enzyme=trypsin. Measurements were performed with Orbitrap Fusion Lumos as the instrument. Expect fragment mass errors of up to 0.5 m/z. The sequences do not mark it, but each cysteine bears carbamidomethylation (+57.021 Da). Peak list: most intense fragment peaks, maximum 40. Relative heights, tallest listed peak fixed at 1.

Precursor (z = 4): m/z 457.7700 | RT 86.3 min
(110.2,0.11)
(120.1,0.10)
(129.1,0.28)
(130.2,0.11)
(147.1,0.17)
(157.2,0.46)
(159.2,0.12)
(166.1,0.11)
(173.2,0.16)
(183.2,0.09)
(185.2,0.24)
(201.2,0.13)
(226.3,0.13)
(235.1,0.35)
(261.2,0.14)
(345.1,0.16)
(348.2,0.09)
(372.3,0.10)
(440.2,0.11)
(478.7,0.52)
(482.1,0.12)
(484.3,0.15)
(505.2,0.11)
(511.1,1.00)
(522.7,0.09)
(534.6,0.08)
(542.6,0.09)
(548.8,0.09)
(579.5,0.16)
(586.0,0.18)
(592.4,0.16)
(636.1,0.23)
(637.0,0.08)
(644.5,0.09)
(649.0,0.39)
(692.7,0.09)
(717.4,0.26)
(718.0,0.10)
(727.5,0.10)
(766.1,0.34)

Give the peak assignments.
y1 (147.1), y2 (261.2), y10^2+ (592.4), y11^2+ (649.0), y12^2+ (717.4), y12^3+ (478.7), y13^2+ (766.1), y13^3+ (511.1), y14^3+ (548.8), b2 (185.2), b11^2+ (636.1), y1-H2O (129.1), a2 (157.2), H immonium (110.2), W immonium (159.2)

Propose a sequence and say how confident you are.
LALPHLDAWRPAILNK
Conf.: very strong, 99%

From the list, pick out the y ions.
y1, y2, y10, y11, y12, y13 and y14.

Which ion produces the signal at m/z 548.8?
Identity of m/z 548.8: y14^3+ - the last 14 residues (LPHLDAWRPAILNK), charge 3+.

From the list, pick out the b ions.
b2 and b11.

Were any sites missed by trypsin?
Missed cleavages: none.